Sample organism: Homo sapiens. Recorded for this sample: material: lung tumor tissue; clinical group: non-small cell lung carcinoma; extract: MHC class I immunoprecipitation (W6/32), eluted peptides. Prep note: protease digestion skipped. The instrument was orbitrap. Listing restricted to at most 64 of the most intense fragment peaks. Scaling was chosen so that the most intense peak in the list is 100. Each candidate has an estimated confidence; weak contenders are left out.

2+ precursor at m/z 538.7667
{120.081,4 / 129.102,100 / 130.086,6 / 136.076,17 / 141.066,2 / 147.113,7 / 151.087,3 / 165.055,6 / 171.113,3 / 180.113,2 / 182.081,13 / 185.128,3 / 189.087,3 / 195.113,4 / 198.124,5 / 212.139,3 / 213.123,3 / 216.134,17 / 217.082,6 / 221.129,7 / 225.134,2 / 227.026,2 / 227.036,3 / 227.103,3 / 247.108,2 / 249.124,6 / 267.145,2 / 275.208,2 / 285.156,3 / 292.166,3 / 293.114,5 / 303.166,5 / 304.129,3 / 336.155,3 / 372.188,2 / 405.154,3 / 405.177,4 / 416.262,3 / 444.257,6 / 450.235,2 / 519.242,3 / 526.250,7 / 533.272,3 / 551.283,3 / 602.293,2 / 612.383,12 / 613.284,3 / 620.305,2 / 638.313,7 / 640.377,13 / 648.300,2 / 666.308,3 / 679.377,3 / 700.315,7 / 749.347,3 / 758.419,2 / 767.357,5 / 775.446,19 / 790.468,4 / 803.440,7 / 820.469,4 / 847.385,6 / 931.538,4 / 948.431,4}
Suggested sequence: KTFSSKSEY (near certain)
Precursor error: +0.2 ppm; Cleavages seen: 7 of 8
Peak identities: 120.081 -> immonium F; 136.076 -> immonium Y; 182.081 -> y1; 212.139 -> b2-H2O; 213.123 -> b2-NH3; 293.114 -> y2-H2O; 526.250 -> y4; 533.272 -> b5-H2O; 551.283 -> b5; 613.284 -> y5; 679.377 -> b6; 700.315 -> y6; 847.385 -> y7; 948.431 -> y8
Looks chimeric with: RSSIPVYKK [z=2] - 147.113 -> y1; 275.208 -> y2; 444.257 -> b4; 640.377 -> b6; 803.440 -> b7; 931.538 -> b8